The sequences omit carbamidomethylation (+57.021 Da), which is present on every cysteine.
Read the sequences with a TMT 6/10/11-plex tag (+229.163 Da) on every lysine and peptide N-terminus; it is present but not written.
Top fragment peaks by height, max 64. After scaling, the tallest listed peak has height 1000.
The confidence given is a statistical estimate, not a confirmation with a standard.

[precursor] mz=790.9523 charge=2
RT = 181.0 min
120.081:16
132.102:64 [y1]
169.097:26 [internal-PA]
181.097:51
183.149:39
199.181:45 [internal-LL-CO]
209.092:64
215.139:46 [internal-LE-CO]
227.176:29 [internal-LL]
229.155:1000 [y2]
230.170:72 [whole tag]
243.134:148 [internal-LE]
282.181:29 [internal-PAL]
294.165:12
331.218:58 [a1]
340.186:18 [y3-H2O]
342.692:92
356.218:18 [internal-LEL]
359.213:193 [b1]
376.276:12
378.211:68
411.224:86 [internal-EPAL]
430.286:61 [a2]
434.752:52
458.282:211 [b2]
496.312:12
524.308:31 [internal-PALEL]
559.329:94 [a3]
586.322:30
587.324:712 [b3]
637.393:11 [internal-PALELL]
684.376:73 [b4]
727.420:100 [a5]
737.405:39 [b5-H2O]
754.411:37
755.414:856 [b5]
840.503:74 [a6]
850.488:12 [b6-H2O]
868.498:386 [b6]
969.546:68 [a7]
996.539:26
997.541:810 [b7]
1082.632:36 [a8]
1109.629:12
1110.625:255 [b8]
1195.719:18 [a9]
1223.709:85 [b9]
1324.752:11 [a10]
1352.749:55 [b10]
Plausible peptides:
- EVEPALELLEPI [99%]
Formula: C70[13C]4H122N13[15N]O23
Calculated mass: 1579.8912 Da
Matched intensity: 92%
Backbone bonds with an ion: 11 of 11
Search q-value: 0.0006
Protein: Rab GDP dissociation inhibitor alpha (GDI1, P31150)
Species: Homo sapiens
Precursor neutral mass: 1579.890 Da
Residues whose order the peaks leave open: none

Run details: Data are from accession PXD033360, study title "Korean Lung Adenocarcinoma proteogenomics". Organism(s): Homo sapiens. Experimental condition: material: lung tissue; clinical group: never-smoker lung adenocarcinoma without EGFR or ALK alteration; extract: tryptic peptides, high-pH reversed-phase fraction, global proteome; fraction: 15. Protein cleavage by trypsin. These are HCD spectra acquired on Q Exactive.